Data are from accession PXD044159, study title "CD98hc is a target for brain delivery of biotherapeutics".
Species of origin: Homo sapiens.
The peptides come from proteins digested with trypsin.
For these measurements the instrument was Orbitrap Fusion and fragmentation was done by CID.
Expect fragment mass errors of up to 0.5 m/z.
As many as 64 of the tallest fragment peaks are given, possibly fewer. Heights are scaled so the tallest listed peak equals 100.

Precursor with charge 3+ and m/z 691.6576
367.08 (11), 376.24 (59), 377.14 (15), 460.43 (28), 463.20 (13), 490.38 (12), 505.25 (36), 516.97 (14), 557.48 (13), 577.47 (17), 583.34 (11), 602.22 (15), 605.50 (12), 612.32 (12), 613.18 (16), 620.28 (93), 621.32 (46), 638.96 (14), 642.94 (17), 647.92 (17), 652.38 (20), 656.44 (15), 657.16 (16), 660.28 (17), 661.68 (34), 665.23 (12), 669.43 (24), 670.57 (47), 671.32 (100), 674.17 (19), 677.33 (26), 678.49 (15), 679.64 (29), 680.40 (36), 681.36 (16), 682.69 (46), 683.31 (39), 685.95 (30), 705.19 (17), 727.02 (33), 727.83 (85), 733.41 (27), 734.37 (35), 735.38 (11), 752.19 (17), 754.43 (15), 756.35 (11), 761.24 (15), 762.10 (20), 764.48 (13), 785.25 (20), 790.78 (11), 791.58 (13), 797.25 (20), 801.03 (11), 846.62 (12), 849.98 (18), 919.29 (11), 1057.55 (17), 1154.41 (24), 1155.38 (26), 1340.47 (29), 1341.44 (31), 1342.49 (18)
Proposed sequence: MFSEADAC[+57.0215]ELWIDEK[+229.1629] (confidence 0.99)
Share of listed intensity explained: 36%
Bonds covered: 8 of 14
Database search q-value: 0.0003
Protein: Spectrin beta chain, non-erythrocytic 1 (SPTBN1, Q01082)
Location: 854-868
Measured neutral mass: 2071.951 Da
Residues whose order the peaks leave open: M1-A5, D6-A7, C8-E9
Ion assignments: 376.24: y1 | 377.14: y1 13C | 460.43: y5++ | 505.25: y2 | 516.97: y6++ | 620.28: y3 | 621.32: y3 13C | 661.68: y8++ or b11-H2O++ | 670.57: b11++ | 685.95: prec-H2O+++ | 727.02: b12++ | 733.41: y4 | 752.19: b7 | 754.43: y10++ | 785.25: b13++ | 1154.41: b10 | 1340.47: b11